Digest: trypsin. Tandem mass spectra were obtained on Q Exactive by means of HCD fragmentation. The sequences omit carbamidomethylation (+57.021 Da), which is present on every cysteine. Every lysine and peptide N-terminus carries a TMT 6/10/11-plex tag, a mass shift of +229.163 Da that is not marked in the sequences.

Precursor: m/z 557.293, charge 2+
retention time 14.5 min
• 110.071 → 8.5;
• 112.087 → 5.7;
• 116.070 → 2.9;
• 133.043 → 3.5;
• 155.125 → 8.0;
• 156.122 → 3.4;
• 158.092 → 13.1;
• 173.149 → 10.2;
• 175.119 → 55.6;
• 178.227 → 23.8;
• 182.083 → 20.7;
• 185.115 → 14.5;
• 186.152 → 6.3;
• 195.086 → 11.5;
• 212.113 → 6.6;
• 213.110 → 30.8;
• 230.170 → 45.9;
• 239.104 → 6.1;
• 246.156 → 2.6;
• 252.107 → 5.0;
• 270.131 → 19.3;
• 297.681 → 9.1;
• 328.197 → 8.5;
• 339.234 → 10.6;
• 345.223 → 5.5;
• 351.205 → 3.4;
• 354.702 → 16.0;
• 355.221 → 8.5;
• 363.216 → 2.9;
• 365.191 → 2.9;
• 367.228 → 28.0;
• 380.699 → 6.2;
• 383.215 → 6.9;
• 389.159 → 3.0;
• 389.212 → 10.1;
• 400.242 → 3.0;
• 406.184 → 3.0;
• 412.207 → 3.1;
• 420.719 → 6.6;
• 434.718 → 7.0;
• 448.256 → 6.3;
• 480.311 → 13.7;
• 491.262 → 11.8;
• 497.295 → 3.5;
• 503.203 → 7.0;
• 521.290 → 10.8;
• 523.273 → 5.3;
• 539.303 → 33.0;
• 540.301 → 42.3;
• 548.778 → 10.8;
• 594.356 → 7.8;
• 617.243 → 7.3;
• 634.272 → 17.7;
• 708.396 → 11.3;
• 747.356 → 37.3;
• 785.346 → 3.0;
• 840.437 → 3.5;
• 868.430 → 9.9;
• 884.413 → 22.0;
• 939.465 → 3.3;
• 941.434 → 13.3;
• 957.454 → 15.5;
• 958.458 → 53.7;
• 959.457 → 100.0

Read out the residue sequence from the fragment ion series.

Converting the precursor at m/z 557.293 (2+) to neutral mass gives 1112.571 Da.

y series, read from the C-terminus, starting from water plus a proton (19.018):
y1 175.119: +156.101 = R
y2 246.156: +71.037 = A
y3 406.184: +160.028 = C(+57.02)
y5 634.272: +228.088 = a mass that would fit M + P, or N + N
y6 747.356: +113.084 = L/I
MH+ - last y ion: 366.22 = H with the terminal +229.16

Reading from the N-terminal end, the b series starts at a proton (1.007):
b1 367.228: +366.221 = H with the terminal +229.16
b2 480.311: +113.083 = L/I
b3 594.356: +114.045 = N
b4 708.396: +114.040 = N
b5 868.430: +160.034 = C(+57.02)
b6 939.465: +71.035 = A
Between the last b ion and the whole peptide (MH+ - H2O): 156.10 = R

So the match is HINNCAR, and its mass works out to 1112.571 Da. The ladders do not distinguish L from I.

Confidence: 99%
Explained peaks: [(175.119, "y1"), (230.170, "intact tag"), (747.356, "y6"), (367.228, "b1"), (634.272, "y5"), (354.702, "b4²⁺"), (480.311, "b2"), (158.092, "y1-NH3"), (708.396, "b4"), (548.778, "precursor-NH3²⁺"), (339.234, "a1"), (868.430, "b5"), (110.071, "Imm-H"), (594.356, "b3"), (617.243, "y5-NH3"), (503.203, "y4-NH3"), (434.718, "b5²⁺"), (112.087, "Imm-R-NH3"), (252.107, "y4-NH3²⁺"), (840.437, "a5"), (133.043, "Imm-C(cam)"), (939.465, "b6"), (389.159, "y3-NH3"), (406.184, "y3"), (246.156, "y2")]